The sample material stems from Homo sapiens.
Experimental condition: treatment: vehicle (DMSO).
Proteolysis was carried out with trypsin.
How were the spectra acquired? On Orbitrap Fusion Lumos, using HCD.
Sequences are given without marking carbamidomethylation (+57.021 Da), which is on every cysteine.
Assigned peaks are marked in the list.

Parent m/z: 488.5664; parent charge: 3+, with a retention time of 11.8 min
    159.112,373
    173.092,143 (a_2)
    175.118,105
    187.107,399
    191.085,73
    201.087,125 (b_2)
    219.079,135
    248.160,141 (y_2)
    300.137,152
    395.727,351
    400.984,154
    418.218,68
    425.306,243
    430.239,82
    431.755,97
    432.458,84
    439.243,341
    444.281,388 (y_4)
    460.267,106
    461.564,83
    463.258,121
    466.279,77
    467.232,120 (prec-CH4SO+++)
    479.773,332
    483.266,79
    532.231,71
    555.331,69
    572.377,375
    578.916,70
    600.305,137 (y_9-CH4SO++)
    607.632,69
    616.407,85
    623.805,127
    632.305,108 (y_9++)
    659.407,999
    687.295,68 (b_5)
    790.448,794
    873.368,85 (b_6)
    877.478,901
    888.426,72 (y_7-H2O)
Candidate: AEDK[GG]EWM[Oxidation]PVTK
Confidence in the match: 90%
Alternative assignments: none
Calculated monoisotopic mass: 1462.6762 Da
Precursor error: +0.8 ppm
Measured neutral mass: 1462.677 Da
Stretches of unproven order: A1-E2, D3-E5, P8-V9, T10-K11